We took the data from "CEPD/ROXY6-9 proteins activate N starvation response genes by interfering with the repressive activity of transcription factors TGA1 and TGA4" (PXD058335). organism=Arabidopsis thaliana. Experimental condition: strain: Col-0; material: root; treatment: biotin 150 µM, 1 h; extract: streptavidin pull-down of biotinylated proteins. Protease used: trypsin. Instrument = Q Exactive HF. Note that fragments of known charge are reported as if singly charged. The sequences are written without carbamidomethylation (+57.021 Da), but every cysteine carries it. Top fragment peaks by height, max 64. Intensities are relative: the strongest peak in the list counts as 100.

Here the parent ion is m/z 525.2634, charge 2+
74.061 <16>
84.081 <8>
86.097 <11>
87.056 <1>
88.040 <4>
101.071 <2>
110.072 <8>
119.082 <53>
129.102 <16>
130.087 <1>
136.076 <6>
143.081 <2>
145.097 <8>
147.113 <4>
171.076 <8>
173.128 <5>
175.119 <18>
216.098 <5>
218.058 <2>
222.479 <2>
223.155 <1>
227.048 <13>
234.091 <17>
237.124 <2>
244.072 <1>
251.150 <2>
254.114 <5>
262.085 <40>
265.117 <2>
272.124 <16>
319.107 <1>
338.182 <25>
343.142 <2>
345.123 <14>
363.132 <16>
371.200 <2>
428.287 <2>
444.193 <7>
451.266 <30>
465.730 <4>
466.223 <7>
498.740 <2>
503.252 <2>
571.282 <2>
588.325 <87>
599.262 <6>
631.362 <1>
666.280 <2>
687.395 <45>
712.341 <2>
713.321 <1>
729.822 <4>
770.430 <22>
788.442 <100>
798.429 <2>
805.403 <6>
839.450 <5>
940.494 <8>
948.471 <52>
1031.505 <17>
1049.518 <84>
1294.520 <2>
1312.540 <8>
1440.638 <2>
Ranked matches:
  TCTVHIYR (99%)
Mods: only the fixed ones
Elemental formula: C45H72N14O13S
Theoretical neutral mass: 1048.5124 Da
Mass error: -0.1 ppm
Measured neutral mass: 1048.512 Da
Order not shown by the fragments: none
Fragment ions: 175.12 -> y1+, 338.18 -> y2+, 451.27 -> y3+, 588.33 -> y4+, 687.40 -> y5+, 788.44 -> y6+, 948.47 -> y7+, 262.09 -> b2+, 363.13 -> b3+, 599.26 -> b5+, 712.34 -> b6+, 770.43 -> y6-H2O+, 465.73 -> y7-H2O++, 466.22 -> y7-NH3++, 244.07 -> b2-H2O+, 345.12 -> b3-H2O+, 444.19 -> b4-H2O+, 74.06 -> a1+, 234.09 -> a2+, 1049.52 -> parent+, 223.16 -> internal HI-CO, 251.15 -> internal HI, 86.10 -> immonium L/I, 110.07 -> immonium H, 136.08 -> immonium Y